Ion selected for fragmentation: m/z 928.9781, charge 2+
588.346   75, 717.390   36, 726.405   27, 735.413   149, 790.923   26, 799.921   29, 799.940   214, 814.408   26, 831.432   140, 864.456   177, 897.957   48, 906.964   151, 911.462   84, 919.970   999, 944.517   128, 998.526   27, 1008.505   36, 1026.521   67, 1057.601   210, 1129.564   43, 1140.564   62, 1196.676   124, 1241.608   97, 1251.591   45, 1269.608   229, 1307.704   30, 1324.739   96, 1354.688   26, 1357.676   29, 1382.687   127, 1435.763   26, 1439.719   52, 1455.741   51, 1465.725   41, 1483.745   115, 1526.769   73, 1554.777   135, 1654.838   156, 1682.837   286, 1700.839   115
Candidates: {"EEEQQRLINELTAQR": "99%"}
Elemental formula: C76H129N25O29; Calculated monoisotopic mass: 1855.9388 Da; Intensity explained: 85%; Bonds covered: 12 of 14; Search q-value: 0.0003; Observed mass: 1855.942 Da; Stretches of unproven order: Q4-R6
Assignments: 588.346 (y5), 717.390 (y6), 831.432 (y7), 944.517 (y8), 1057.601 (y9), 735.413 (y12(2+)), 799.940 (y13(2+)), 864.456 (y14(2+)), 1026.521 (b8), 1140.564 (b9), 1269.608 (b10), 1382.687 (b11), 1483.745 (b12), 1554.777 (b13), 1682.837 (b14), 814.408 (y7-NH3), 1196.676 (y10-NH3), 1324.739 (y11-NH3), 726.405 (y12-H2O(2+)), 790.923 (y13-H2O(2+)), 1008.505 (b8-H2O), 1251.591 (b10-H2O), 1465.725 (b12-H2O), 998.526 (a8), 1241.608 (a10), 1354.688 (a11), 1455.741 (a12), 1654.838 (a14), 919.970 (prec-H2O(2+))

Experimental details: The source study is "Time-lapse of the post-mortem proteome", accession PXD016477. The sample analysed here came from Mus musculus. Sample details: strain: CBB6F1; material: mandible (dentary); genotype: wild type; treatment: post-mortem at 21 °C; time: 24 h post-mortem. Enzyme: trypsin. The mass spectrometer was Q Exactive.